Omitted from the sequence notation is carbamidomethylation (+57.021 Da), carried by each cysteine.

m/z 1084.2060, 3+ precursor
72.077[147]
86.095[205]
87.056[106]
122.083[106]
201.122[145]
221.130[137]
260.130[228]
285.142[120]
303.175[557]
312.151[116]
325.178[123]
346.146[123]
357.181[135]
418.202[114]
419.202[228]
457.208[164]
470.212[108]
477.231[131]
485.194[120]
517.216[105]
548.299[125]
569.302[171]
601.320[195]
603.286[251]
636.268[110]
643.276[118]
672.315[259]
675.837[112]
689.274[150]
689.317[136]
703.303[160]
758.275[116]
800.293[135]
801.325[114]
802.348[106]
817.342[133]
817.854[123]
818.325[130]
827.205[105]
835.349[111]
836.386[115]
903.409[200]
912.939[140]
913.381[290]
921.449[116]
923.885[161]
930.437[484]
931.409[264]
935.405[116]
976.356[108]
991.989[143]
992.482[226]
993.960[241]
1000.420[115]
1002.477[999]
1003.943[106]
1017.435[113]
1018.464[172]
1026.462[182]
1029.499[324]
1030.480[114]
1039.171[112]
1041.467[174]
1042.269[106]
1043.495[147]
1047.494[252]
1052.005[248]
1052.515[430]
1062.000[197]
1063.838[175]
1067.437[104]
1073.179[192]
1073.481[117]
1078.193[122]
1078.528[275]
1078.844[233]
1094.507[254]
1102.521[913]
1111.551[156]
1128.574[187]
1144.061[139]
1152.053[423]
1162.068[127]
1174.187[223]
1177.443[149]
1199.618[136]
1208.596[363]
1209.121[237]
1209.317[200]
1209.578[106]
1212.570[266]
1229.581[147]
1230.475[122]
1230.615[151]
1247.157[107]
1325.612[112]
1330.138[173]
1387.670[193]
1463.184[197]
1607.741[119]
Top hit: LDTFDNELVTVPNSDLANAAVVNNVANDQR plus a sodium ion in place of a proton (+21.982 Da), site not determined
Posterior probability: 40%
Alternative assignments: another sequence or form 60%
Precursor neutral mass: 3249.596 Da
What each peak is: 86.095 (imm. L/I); 87.056 (imm. N); 201.122 (a2); 303.175 (y2); 312.151 (b3-H2O); 418.202 (y3); 457.208 (y8-NH3++); 477.231 (b4); 603.286 (y5); 689.274 (b6-NH3); 817.342 (b7-H2O); 818.325 (b7-NH3); 835.349 (b7); 930.437 (y8); 931.409 (b8-NH3); 993.960 (y19-NH3++); 1002.477 (y19++); 1029.499 (y9); 1030.480 (b9-NH3); 1043.495 (y20-NH3++); 1047.494 (b9); 1052.005 (y20++); 1052.515 (y20++ isotope); 1078.193 (precursor-H2O+++); 1078.528 (precursor-NH3+++); 1102.521 (y21++); 1111.551 (y10-NH3); 1128.574 (y10); 1152.053 (y22++); 1199.618 (y11); 1208.596 (y23++); 1229.581 (b11-H2O); 1330.138 (y25++); 1387.670 (y26++)

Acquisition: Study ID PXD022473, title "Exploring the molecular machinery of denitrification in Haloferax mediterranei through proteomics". The sample was taken from Haloferax mediterranei ATCC 33500. Sample conditions: strain: R-4 (ATCC 33500); material: membrane fraction (detergent micelles); genotype: wild type; treatment: anaerobic with 50 mM nitrate (denitrifying); time: 6 days anaerobic incubation; medium: 20% salt water with 0.5% yeast extract; extract: Triton X-100 solubilised membrane proteins; method: reversed-phase peptide LC, positive ESI QTOF, Auto MS/MS. Protein digestion was performed with trypsin. Spectra were acquired by CID fragmentation.